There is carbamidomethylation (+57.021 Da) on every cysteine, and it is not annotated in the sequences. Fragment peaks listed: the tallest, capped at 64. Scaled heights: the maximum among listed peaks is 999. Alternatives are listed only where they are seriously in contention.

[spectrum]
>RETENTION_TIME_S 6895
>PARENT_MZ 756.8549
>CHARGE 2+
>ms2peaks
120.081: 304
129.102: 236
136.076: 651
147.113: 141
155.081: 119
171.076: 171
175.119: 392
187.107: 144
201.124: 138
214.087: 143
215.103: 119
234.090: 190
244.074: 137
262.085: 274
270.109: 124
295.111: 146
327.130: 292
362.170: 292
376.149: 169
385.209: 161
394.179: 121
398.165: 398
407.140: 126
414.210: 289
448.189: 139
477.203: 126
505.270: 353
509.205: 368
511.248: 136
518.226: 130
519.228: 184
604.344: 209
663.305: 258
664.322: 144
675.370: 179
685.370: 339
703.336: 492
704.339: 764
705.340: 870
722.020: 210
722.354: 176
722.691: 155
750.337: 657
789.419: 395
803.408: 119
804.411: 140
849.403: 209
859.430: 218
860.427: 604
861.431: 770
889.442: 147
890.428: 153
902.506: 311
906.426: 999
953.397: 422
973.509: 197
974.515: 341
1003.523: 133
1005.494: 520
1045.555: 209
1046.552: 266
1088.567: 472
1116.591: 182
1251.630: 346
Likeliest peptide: CTYGELNASQLTR, high
Modifications: only the fixed ones
Formula: C62H101N19O23S
Calculated monoisotopic mass: 1511.7038 Da
Intensity explained: 19%
Cleavages seen: 6 of 12
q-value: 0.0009
Stretches of unproven order: C1-T2, G4-E5, N7-A8, S9-T12
Ion assignments: 136.076 is immonium Y | 1088.567 is y10 | 789.419 is y7 | 175.119 is y1 | 1251.630 is y11 | 902.506 is y8 | 262.085 is b2 | 604.344 is y5 | 234.090 is a2 | 244.074 is b2-18 | 407.140 is b3-18

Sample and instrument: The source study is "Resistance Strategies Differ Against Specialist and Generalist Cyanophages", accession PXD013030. The sample: organism: Synechococcus; treatment: cyanophage infection. Cleaved with trypsin. The peptide ions were fragmented by HCD; the mass spectrometer was Q Exactive.